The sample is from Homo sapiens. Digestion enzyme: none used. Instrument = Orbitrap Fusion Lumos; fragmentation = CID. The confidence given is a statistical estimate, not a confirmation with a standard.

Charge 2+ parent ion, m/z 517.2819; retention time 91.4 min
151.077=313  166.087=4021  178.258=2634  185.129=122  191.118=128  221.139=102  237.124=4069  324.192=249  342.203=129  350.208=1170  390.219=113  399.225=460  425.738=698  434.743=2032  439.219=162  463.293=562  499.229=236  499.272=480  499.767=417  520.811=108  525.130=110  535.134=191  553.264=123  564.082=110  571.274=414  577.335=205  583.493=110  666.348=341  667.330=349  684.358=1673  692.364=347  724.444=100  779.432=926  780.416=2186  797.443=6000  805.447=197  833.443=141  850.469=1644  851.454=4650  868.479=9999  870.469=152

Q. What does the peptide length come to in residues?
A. The peptide has 9 residues.

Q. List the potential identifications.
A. EVLDNLLAF
Certainty: 99%

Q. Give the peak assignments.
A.
m/z 166.087: y1
m/z 185.129: int(LA)
m/z 237.124: y2
m/z 324.192: b3-H2O
m/z 342.203: b3
m/z 350.208: y3
m/z 439.219: b4-H2O
m/z 463.293: y4
m/z 553.264: b5-H2O
m/z 571.274: b5
m/z 577.335: y5
m/z 666.348: b6-H2O
m/z 667.330: b6-NH3
m/z 684.358: b6
m/z 692.364: y6
m/z 779.432: b7-H2O
m/z 780.416: b7-NH3
m/z 797.443: b7
m/z 805.447: y7
m/z 850.469: b8-H2O
m/z 851.454: b8-NH3
m/z 868.479: b8